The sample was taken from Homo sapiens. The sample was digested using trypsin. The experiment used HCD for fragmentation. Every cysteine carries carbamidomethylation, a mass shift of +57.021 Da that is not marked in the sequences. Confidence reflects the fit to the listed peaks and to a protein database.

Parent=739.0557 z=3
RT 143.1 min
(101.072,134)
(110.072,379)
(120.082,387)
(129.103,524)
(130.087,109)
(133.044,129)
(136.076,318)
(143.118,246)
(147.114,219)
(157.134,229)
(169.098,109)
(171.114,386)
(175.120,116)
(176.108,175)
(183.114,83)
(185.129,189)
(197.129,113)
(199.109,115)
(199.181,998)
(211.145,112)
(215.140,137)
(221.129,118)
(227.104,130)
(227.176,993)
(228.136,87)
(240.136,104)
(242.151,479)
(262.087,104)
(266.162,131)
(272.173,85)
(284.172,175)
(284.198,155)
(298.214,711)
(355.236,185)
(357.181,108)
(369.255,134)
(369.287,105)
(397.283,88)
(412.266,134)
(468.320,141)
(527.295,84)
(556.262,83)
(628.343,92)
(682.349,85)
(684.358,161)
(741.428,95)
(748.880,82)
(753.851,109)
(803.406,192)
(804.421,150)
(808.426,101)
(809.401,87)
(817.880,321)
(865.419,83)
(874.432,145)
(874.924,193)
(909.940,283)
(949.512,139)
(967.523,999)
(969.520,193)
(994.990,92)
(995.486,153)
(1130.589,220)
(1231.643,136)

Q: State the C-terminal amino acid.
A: Lysine (K).

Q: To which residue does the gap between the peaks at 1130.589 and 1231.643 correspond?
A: Gap of 101.054 observed, consistent with residue mass 101.048 for threonine (T).

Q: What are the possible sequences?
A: LLAVAIGADCTYPELTDKHK, probability 0.99

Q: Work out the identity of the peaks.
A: 147.114 y1, 284.172 y2, 412.266 y3, 527.295 y4, 628.343 y5, 741.428 y6, 967.523 y8, 1130.589 y9, 1231.643 y10, 753.851 y12++, 817.880 y14++, 909.940 y16++, 994.990 y18++, 227.176 b2, 298.214 b3, 397.283 b4, 468.320 b5, 129.103 y1-H2O, 130.087 y1-NH3, 266.162 y2-H2O, 949.512 y8-H2O, 865.419 y15-H2O++, 199.181 a2, 369.287 a4, 143.118 int AV-CO, 157.134 int LA-CO, 171.114 int AV, 185.129 int LA, 197.129 int LT-H2O, 199.109 int PE-CO, 215.140 int LT, 227.104 int PE, 242.151 int AVA, 262.087 int CT, 284.198 int LAV, 355.236 int LAVA, 357.181 int IGAD, 556.262 int PELTD, 684.358 int PELTDK, 110.072 immonium H, 133.044 immonium C(cam), 136.076 immonium Y, 995.486 y18++ isotope